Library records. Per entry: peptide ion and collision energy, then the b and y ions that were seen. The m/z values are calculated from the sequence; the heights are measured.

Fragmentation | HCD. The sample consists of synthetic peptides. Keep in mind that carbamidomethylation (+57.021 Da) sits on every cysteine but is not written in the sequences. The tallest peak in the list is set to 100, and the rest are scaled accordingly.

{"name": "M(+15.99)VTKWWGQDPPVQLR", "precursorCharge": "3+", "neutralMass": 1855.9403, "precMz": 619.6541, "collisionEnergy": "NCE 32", "peaks": {"175.12": [5.00, "y1"],"247.11": [9.00, "b2"],"288.20": [2.00, "y2"],"306.70": [10.00, "y5^2"],"348.16": [4.00, "b3"],"355.22": [47.00, "y6^2"],"416.26": [4.00, "y3"],"476.25": [3.00, "b4"],"574.76": [2.00, "b9^2"],"612.38": [48.00, "y5"],"662.33": [5.00, "b5"],"709.44": [100.00, "y6"],"755.40": [1.00, "y12^2"],"805.93": [2.00, "y13^2"],"824.46": [6.00, "y7"],"848.41": [3.00, "b6"],"905.43": [2.00, "b7"],"952.52": [1.00, "y8"],"1009.54": [4.00, "y9"],"1148.52": [4.00, "b9"],"1195.62": [2.00, "y10"]}}

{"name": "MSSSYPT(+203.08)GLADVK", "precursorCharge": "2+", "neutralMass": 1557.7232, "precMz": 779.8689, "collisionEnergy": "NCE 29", "peaks": {"147.11": [68.99, "y1"],"219.08": [37.99, "b2"],"246.18": [26.00, "y2"],"306.11": [6.00, "b3"],"361.21": [7.00, "y3"],"393.14": [13.00, "b4"],"432.25": [17.00, "y4"],"545.33": [6.00, "y5"],"556.21": [12.00, "b5"],"602.35": [32.01, "y6"],"1003.53": [100.00, "y8"],"1166.59": [18.99, "y9"],"1253.63": [7.00, "y10"],"1340.66": [6.00, "y11"]}}

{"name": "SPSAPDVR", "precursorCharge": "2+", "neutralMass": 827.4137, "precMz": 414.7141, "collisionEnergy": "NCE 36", "peaks": {"175.12": [12.00, "y1"],"185.09": [18.01, "b2"],"243.64": [7.00, "y4^2"],"272.12": [5.00, "b3"],"274.19": [100.00, "y2"],"371.20": [2.00, "y7^2"],"389.21": [4.00, "y3"],"486.27": [16.00, "y4"],"557.30": [11.00, "y5"],"644.34": [38.99, "y6"],"654.31": [2.00, "b7"],"741.39": [2.00, "y7"]}}

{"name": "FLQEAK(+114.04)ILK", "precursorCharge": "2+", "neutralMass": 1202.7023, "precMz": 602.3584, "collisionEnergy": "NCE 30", "peaks": {"147.11": [25.00, "y1"],"260.20": [15.00, "y2"],"261.16": [31.01, "b2"],"373.28": [8.00, "y3"],"389.22": [10.00, "b3"],"472.28": [14.00, "y7^2"],"528.82": [17.00, "y8^2"],"615.42": [14.00, "y4"],"686.46": [30.00, "y5"],"815.50": [66.99, "y6"],"943.56": [100.00, "y7"],"1056.64": [11.00, "y8"],"1057.60": [8.00, "b8"]}}

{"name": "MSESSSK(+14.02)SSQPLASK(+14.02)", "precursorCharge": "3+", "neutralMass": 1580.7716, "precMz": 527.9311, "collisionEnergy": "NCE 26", "peaks": {"219.08": [10.00, "b2"],"265.17": [5.00, "y5^2"],"529.33": [13.00, "y5"],"530.80": [4.00, "y10^2"],"574.32": [11.00, "y11^2"],"617.84": [36.01, "y12^2"],"682.36": [54.98, "y13^2"],"725.87": [100.00, "y14^2"]}}

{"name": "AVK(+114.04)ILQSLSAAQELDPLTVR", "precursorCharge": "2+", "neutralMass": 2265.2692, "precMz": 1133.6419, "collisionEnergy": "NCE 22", "peaks": {"175.12": [27.00, "y1"],"375.24": [18.01, "y3"],"413.25": [14.00, "b3"],"526.33": [23.00, "b4"],"585.37": [100.00, "y5"],"639.42": [26.00, "b5"],"700.40": [29.00, "y6"],"767.48": [33.01, "b6"],"813.48": [16.00, "y7"],"854.51": [12.00, "b7"],"942.53": [25.00, "y8"],"967.59": [39.99, "b8"],"1048.59": [11.00, "y18^2"],"1054.63": [22.00, "b9"],"1070.58": [43.99, "y9"],"1125.66": [41.99, "b10"],"1141.62": [47.00, "y10"],"1196.70": [31.01, "b11"],"1212.66": [23.00, "y11"],"1299.69": [56.98, "y12"],"1324.76": [15.00, "b12"],"1412.77": [15.00, "y13"],"1499.81": [26.00, "y14"],"1566.89": [23.00, "b14"],"1627.86": [22.00, "y15"],"1681.91": [50.98, "b15"],"1740.95": [15.00, "y16"]}}